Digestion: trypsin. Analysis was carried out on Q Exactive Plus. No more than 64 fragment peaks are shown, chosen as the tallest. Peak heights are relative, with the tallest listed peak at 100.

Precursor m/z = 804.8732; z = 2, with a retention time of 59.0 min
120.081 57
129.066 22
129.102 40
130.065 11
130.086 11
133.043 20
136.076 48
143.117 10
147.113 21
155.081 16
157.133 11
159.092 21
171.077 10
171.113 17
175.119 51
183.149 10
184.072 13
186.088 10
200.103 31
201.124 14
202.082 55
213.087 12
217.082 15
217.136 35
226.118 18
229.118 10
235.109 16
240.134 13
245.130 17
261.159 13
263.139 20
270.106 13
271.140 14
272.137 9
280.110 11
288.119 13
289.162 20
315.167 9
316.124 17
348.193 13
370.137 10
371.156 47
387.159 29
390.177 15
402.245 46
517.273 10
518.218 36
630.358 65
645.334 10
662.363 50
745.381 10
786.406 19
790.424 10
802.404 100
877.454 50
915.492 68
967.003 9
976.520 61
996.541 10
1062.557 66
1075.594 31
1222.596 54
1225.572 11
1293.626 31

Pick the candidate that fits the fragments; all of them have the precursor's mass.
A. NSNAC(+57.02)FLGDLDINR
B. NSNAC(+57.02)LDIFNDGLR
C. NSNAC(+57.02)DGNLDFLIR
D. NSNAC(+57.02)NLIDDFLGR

A = NSNAC(+57.02)FLGDLDINR. Matched ions (b and y): 14 for A, 7 for B, 7 for C and 7 for D.

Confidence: 99%
Fragment ions: 175.12: y1 +R; 289.16: y2 +N; 402.25: y3 +I; 517.27: y4 +D; 630.36: y5 +L; 745.38: y6 +D; 802.40: y7 +G; 915.49: y8 +L; 1062.56: y9 +F; 1222.60: y10 +C(+57.02); 1293.63: y11 +A; 202.08: b2 +NS; 316.12: b3 +N; 387.16: b4 +A; 272.14: y2-NH3; 184.07: b2-H2O; 370.14: b4-NH3; 143.12: int LG-CO; 171.11: int LG; 186.09: int NA; 201.12: int DL-CO; 229.12: int DL; 261.16: int FL; 120.08: imm(F); 133.04: imm(C(cam))